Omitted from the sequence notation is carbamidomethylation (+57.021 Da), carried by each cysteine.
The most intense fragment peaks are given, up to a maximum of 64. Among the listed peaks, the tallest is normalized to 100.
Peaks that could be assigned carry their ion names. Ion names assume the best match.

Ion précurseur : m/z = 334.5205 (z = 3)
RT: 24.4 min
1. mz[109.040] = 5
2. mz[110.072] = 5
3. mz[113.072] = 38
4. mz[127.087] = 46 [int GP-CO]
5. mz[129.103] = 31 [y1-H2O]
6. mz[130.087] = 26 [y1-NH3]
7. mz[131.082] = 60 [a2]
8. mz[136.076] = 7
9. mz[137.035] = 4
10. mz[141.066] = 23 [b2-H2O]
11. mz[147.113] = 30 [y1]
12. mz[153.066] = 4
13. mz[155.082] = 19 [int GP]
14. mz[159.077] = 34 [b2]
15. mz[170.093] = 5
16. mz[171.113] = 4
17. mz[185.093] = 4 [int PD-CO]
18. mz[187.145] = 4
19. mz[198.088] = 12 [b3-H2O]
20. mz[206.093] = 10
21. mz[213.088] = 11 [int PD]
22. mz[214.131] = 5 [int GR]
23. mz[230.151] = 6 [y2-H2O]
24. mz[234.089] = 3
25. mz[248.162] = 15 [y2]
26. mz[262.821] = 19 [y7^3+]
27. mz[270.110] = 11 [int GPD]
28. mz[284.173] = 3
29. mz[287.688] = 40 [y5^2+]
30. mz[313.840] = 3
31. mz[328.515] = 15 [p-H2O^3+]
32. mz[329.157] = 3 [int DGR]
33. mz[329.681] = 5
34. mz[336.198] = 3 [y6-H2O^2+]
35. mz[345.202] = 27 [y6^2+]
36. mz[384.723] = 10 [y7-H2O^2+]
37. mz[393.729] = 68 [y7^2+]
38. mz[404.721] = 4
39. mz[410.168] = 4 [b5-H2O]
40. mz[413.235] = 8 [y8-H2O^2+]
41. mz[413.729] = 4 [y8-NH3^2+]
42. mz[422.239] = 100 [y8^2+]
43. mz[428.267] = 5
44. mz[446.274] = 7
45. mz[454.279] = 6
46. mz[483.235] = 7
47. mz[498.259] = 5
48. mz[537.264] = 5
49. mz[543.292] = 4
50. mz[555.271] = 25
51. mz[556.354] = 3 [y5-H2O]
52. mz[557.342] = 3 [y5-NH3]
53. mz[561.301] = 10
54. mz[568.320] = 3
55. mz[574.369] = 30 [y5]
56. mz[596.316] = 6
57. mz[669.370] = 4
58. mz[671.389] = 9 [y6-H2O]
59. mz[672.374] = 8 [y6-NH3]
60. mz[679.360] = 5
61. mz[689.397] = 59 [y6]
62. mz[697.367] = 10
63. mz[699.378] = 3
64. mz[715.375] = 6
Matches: {"GTGPDGRITK": 0.99}
Mods: none; Share of listed intensity explained: 78%; Bonds covered: 6 of 9; Organism: Homo sapiens; Precursor neutral mass: 1000.540 Da; Residues whose order the peaks leave open: G1-T2, G6-I8

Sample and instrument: Taxonomy: Homo sapiens. The sample: method: Q Exactive, LC-MS/MS. Protease: trypsin. Dissociation method: HCD.